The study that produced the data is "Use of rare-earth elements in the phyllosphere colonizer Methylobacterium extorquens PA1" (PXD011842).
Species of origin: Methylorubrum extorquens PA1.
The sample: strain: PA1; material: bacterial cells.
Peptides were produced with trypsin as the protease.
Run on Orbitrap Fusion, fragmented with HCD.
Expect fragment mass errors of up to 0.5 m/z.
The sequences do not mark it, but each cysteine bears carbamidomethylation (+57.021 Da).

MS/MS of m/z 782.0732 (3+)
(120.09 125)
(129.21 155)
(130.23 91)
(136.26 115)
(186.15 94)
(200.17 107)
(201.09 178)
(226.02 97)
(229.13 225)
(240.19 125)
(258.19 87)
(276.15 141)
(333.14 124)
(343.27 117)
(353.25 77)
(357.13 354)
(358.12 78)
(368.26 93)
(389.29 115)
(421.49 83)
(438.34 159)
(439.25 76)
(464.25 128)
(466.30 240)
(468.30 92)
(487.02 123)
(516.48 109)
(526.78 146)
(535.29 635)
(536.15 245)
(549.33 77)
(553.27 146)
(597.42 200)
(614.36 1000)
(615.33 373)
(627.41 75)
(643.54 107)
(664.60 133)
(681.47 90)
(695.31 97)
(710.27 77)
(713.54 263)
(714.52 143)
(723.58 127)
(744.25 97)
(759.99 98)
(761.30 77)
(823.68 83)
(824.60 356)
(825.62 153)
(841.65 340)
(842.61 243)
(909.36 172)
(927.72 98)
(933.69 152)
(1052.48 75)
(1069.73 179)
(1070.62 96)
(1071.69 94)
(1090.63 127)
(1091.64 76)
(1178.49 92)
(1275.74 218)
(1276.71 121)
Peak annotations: y2 = 276.15, y3 = 389.29, y5 = 614.36, y6 = 713.54, y6++ = 357.13, y7 = 841.65, y7++ = 421.49, y8++ = 487.02, y9 = 1069.73, y9++ = 535.29, b2 = 240.19, b3 = 353.25, b4 = 466.30, b6 = 723.58, b8 = 927.72, b8++ = 464.25, b9 = 1090.63, b11 = 1275.74, y1-H2O = 129.21, y2-H2O = 258.19, y5-NH3 = 597.42, y7-NH3 = 824.60, immonium F = 120.09, immonium Y = 136.26, y5 iso1 = 615.33, y6 iso1 = 714.52, y7-NH3 iso1 = 825.62, y9 iso1 = 1070.62, b9 iso1 = 1091.64, b11 iso1 = 1276.71
Candidate sequences:
* [Gln->pyro-Glu]-QKLIEQFGYANPMQVPQIEK - 0.99
PTMs: cyclisation to pyroglutamate on the N-terminus; Chemical formula: C107H166N26O31S; Precursor mass error: +1.9 ppm; Matched intensity: 61%; Bond coverage: 13 of 19; Species: Methylorubrum extorquens; Neutral mass: 2343.198 Da; Residues the ladder does not order: Q1-K2, E5-Q6, F7-G8, A10-N11, P16-Q17, E19-K20